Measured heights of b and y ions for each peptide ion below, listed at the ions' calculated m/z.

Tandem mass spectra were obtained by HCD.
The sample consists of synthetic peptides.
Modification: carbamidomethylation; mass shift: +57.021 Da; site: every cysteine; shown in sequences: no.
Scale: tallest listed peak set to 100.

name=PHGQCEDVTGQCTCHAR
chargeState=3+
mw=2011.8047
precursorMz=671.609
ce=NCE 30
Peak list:
175.119(32) [y1] 235.119(90) [b2] 246.156(27) [y2] 383.215(45) [y3] 402.666(26) [y6 2+]
412.653(26) [b7 2+] 495.206(36) [y8 2+] 543.246(23) [y4] 545.729(44) [y9 2+] 644.293(43) [y5]
804.324(100) [y6] 824.299(60) [b7] 889.854(85) [y15 2+] 923.368(39) [b8] 989.404(81) [y8]
1090.452(41) [y9]

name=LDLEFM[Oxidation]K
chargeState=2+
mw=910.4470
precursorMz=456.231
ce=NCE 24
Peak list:
147.113(15) [y1] 229.118(90) [b2] 294.148(5) [y2] 342.175(15) [y5 2+] 399.689(2) [y6 2+]
441.217(31) [y3] 471.245(6) [b4] 570.259(35) [y4] 618.313(3) [b5] 683.343(100) [y5]
798.370(61) [y6]

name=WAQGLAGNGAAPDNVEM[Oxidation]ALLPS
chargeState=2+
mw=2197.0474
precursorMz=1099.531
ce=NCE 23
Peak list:
203.103(100) [y2] 316.187(24) [y3] 556.288(10) [b5] 627.325(10) [b6] 798.389(11) [b8]
926.448(25) [b10] 997.485(65) [b11] 1201.577(13) [y11] 1272.614(7) [y12] 1422.676(18) [b15]
1551.719(10) [b16] 1698.754(5) [b17] 1769.791(4) [b18] 1882.875(19) [b19] 1995.959(41) [b20]

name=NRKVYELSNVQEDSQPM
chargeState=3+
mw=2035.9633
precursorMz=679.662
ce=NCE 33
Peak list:
150.058(6) [y1] 247.111(100) [y2] 271.151(2) [b2] 399.246(2) [b3] 495.772(2) [b8 2+]
498.315(3) [b4] 552.793(6) [b9 2+] 602.328(9) [b10 2+] 666.357(9) [b11 2+] 730.878(5) [b12 2+]
788.392(10) [b13 2+] 790.421(6) [b6] 831.908(4) [b14 2+] 895.937(5) [b15 2+] 903.505(7) [b7]
990.537(3) [b8] 1104.580(3) [b9] 1203.648(6) [b10]

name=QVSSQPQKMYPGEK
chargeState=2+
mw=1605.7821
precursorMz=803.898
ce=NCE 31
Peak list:
147.113(11) [y1] 228.134(21) [b2] 276.155(4) [y2] 315.166(8) [b3] 333.177(7) [y3]
402.198(9) [b4] 430.230(100) [y4] 530.257(8) [b5] 539.273(18) [y9 2+] 593.293(22) [y5]
646.819(5) [y11 2+] 690.335(19) [y12 2+] 724.333(14) [y6] 739.869(8) [y13 2+] 852.428(10) [y7]
980.487(5) [y8] 1014.504(5) [b9] 1077.540(91) [y9] 1177.567(18) [b10] 1292.630(10) [y11]
1379.662(31) [y12]

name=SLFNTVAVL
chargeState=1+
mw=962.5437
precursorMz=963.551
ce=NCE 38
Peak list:
201.123(100) [b2] 231.170(7) [y2] 348.192(30) [b3] 462.235(15) [b4] 563.282(20) [b5]

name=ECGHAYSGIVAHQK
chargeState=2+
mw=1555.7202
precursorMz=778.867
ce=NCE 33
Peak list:
147.113(13) [y1] 275.171(56) [y2] 290.081(14) [b2] 347.102(9) [b3] 412.230(87) [y3]
483.267(70) [y4] 484.161(61) [b4] 555.198(78) [b5] 582.336(37) [y5] 605.820(35) [y11 2+]
634.331(28) [y12 2+] 641.785(38) [b12 2+] 695.420(7) [y6] 705.815(39) [b13 2+] 714.346(21) [y13 2+]
718.261(42) [b6] 752.441(26) [y7] 805.293(12) [b7] 839.473(61) [y8] 862.315(14) [b8]
975.399(28) [b9] 1002.537(100) [y9] 1073.574(94) [y10] 1145.504(44) [b11] 1210.633(9) [y11]
1267.654(15) [y12] 1282.563(12) [b12]

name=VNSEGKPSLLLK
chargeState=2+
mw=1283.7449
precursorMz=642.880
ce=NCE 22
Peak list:
147.113(50) [y1] 214.119(40) [b2] 260.197(28) [y2] 301.151(14) [b3] 373.281(7) [y3]
430.193(14) [b4] 487.215(9) [b5] 536.324(96) [y10 2+] 593.346(73) [y11 2+] 615.310(30) [b6]
670.450(100) [y6] 798.545(10) [y7] 855.566(51) [y8] 912.479(11) [b9] 984.609(11) [y9]
1025.563(22) [b10] 1071.641(48) [y10] 1138.647(31) [b11]

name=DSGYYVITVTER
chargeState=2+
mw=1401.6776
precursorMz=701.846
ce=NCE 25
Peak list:
175.119(3) [y1] 203.066(5) [b2] 260.088(15) [b3] 304.162(4) [y2] 405.209(17) [y3]
423.151(32) [b4] 490.774(3) [y8 2+] 504.278(14) [y4] 572.306(1) [y9 2+] 586.214(26) [b5]
600.817(1) [y10 2+] 605.325(58) [y5] 685.283(23) [b6] 718.409(96) [y6] 798.367(7) [b7]
817.478(84) [y7] 899.415(2) [b8] 980.541(100) [y8] 1143.604(6) [y9] 1200.626(8) [y10]